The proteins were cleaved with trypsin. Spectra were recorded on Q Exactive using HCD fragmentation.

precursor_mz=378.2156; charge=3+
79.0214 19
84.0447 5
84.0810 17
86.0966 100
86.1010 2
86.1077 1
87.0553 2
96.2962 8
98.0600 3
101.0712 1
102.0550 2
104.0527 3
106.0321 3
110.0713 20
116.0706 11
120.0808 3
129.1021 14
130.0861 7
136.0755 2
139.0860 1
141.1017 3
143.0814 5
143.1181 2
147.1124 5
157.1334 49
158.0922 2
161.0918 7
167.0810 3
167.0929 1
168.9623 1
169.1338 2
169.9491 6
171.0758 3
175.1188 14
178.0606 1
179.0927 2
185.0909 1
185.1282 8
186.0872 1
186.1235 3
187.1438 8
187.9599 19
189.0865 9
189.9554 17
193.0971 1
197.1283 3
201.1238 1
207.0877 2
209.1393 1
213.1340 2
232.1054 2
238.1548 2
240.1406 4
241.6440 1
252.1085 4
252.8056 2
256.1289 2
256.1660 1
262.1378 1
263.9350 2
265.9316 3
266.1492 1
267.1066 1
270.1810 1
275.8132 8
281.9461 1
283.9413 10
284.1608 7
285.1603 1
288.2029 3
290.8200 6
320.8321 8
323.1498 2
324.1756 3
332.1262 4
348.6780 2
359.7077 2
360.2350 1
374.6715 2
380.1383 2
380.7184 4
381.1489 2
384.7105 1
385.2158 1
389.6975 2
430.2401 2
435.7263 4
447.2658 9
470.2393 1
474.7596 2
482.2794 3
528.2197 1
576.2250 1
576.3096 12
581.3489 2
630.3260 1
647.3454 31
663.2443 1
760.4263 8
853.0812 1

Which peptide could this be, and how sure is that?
{"AISTIAESK[Carbamidomethyl]R": "90%"}

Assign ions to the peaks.
immonium E-H2O = 84.04, immonium L/I = 86.10, immonium E = 102.06, a2 = 157.13, y1-NH3 = 158.09, internal-ST-CO = 161.09, internal-ST-H2O = 171.08, y1 = 175.12, b2 = 185.13, internal-ST = 189.09, internal-IS = 201.12, y5^2+ = 324.18, y2 = 360.24, y6^2+ = 380.72, y3-NH3 = 430.24, y3 = 447.27, y8^2+ = 474.76, y4 = 576.31, y5-NH3 = 630.33, y5 = 647.35, y6 = 760.43

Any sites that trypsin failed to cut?
None were missed.

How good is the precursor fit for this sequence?
m/z (calc) = 378.2155; error = +0.2 ppm.

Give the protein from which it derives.
Glutamate decarboxylase alpha (gadA, P58228), residues 22 to 31.

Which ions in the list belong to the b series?
b2.